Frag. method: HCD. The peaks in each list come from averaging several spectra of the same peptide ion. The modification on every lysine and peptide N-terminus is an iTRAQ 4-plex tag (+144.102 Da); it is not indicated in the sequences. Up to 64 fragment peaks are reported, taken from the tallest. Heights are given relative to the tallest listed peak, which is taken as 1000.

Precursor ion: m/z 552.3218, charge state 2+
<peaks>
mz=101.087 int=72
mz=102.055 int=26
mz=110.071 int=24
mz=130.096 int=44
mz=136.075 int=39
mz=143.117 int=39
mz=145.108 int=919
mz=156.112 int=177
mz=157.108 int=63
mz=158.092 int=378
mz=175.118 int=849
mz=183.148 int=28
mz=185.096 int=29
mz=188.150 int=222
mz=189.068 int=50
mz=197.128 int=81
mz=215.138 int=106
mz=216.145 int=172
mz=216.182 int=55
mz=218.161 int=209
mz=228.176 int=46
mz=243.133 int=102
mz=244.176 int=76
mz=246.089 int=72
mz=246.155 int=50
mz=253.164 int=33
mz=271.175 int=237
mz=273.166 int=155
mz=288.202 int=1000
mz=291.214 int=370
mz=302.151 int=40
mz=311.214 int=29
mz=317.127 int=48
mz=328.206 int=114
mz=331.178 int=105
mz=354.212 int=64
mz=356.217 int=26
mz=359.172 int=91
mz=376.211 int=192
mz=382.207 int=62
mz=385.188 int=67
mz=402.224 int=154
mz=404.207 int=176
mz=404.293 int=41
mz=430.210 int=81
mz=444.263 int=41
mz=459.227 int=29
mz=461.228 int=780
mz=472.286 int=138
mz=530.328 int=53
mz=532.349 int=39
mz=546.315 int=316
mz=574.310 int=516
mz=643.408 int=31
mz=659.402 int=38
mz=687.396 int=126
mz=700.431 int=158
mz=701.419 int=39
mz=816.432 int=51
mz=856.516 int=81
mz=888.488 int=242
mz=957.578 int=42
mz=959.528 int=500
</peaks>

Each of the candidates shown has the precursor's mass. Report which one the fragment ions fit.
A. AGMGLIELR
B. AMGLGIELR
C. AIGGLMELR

A

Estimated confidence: very strong, 99%
Explained peaks: 102.055: E immonium; 145.108: tag ion; 157.108: y1-H2O; 158.092: y1-NH3; 175.118: y1; 188.150: a1; 189.068: GM internal; 215.138: IE-CO internal; 216.145: b1; 243.133: IE internal; 246.089: GMG internal; 271.175: y2-NH3; 273.166: b2; 288.202: y2; 302.151: MGL internal; 356.217: LIE internal; 359.172: GMGL internal; 376.211: a3; 404.207: b3; 461.228: b4; 530.328: y4; 546.315: a5; 574.310: b5; 643.408: y5; 659.402: a6; 687.396: b6; 700.431: y6; 816.432: b7; 888.488: y8